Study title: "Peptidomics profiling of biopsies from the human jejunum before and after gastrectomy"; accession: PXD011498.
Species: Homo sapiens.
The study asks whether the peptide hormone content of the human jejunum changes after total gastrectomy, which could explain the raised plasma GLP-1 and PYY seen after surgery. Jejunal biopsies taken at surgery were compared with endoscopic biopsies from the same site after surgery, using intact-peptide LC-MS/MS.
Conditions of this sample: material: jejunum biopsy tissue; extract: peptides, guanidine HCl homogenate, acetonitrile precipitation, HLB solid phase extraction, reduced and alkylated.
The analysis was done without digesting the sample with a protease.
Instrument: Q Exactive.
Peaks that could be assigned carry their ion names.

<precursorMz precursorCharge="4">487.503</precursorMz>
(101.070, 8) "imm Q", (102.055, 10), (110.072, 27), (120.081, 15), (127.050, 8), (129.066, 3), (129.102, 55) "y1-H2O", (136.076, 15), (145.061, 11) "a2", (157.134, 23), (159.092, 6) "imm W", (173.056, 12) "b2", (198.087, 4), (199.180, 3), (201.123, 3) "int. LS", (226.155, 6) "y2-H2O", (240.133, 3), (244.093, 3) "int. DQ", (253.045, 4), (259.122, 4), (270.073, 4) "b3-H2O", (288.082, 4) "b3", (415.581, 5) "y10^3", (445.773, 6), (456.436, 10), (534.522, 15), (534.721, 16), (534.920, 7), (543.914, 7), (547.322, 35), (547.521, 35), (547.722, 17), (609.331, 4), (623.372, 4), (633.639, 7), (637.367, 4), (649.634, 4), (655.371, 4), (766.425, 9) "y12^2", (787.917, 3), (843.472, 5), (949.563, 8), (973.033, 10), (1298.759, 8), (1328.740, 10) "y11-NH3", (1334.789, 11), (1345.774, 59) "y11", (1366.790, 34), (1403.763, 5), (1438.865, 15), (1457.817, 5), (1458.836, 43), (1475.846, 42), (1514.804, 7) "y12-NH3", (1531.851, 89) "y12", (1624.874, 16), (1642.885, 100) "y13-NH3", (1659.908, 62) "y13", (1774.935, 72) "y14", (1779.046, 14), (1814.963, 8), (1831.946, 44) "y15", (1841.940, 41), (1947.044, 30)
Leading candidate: DGDQWTLSRKRLSC[Carbamidomethyl]PK, fairly high
Modified residues: carbamidomethylation on C14 | Molecular formula: C82H135N27O26S | Calculated monoisotopic mass: 1945.9792 Da | Matched intensity: 49% | Bonds covered: 6 of 15 | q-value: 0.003 | Measured neutral mass: 1945.983 Da